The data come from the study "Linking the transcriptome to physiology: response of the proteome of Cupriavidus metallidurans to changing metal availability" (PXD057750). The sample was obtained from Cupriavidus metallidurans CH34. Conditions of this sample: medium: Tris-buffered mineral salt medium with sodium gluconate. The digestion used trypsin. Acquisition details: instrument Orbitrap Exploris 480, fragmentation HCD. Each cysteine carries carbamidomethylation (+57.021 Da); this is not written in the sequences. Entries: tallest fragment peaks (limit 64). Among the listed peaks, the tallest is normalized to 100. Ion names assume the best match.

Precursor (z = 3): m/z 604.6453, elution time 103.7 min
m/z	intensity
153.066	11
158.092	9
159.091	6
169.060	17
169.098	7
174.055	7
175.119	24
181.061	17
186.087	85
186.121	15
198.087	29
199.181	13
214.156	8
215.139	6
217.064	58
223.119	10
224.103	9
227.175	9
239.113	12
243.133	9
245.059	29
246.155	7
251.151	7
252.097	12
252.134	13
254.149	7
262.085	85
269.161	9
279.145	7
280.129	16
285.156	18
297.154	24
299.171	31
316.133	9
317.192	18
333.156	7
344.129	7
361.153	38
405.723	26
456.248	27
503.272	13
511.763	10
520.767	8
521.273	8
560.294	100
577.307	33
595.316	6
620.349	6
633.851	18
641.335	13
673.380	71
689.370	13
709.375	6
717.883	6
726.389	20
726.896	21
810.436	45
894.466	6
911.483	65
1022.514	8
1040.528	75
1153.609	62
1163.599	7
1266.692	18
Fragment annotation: 158.09: y1-NH3, 159.09: immonium W, 175.12: y1, 186.09: internal-GQ, 198.09: b2-CH4SO, 199.18: internal-IL-CO, 215.14: internal-LE-CO, 227.18: internal-IL, 239.11: internal-TH, 243.13: internal-LE, 245.06: b2-NH3, 246.16: y2, 251.15: internal-HL, 262.09: b2, 285.16: internal-VGQ, 297.15: b3-CH4SO, 299.17: internal-GQI, 317.19: y3, 333.16: a3, 344.13: b3-NH3, 361.15: b3, 405.72: y7^2+, 456.25: y8^2+, 503.27: y4, 511.76: y9-H2O^2+, 520.77: y9^2+, 521.27: y9^2+ isotope, 560.29: y5, 577.31: y10^2+, 595.32: b6-CH4SO, 633.85: y11^2+, 673.38: y6, 689.37: y12-NH3^2+, 717.88: y13-NH3^2+, 726.39: y13^2+, 726.90: y13^2+ isotope, 810.44: y7, 894.47: y8-NH3, 911.48: y8, 1022.51: y9-H2O, 1040.53: y9, 1153.61: y10, 1266.69: y11
Interpretation: M(+15.99)NVGQILETHLGWAAR (high, 99%)
Chemical formula: C79H126N24O23S
Error: -0.4 ppm
Cleavages seen: 13 of 15
Taxon: Cupriavidus metallidurans
Precursor neutral mass: 1810.914 Da
Stretches of unproven order: M1-N2, G4-Q5